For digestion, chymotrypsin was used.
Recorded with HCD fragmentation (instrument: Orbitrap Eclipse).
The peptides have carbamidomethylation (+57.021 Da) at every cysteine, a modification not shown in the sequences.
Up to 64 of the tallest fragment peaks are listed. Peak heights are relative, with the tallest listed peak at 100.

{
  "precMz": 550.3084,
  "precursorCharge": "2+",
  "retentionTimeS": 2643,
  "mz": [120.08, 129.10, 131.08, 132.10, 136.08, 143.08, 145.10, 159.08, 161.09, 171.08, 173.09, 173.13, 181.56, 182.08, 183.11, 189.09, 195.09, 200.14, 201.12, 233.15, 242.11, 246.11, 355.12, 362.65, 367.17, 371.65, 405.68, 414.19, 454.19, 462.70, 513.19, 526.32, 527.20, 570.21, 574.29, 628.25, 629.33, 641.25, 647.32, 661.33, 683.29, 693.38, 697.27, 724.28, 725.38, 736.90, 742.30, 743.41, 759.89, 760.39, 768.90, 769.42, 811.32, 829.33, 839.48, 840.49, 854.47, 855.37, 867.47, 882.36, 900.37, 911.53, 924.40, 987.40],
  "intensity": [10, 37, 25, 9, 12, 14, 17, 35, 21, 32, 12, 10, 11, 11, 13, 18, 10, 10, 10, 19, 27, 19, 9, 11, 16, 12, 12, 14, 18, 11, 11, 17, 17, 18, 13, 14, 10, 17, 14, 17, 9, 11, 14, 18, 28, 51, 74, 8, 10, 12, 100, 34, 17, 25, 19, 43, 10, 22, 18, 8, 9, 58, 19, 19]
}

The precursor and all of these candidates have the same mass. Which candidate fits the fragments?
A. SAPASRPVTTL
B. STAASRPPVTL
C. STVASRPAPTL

The peptide is STAASRPPVTL (B). The number of matched b and y ions is 5 for A, 8 for B and 5 for C.

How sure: secure, 99%
Peak labels: 132.10 y1 | 161.09 a2 | 171.08 b2-H2O | 189.09 b2 | 233.15 y2 | 242.11 b3-H2O | 526.32 y5 | 574.29 b6 | 839.48 a9 | 840.49 y8 | 867.47 b9 | 911.53 y9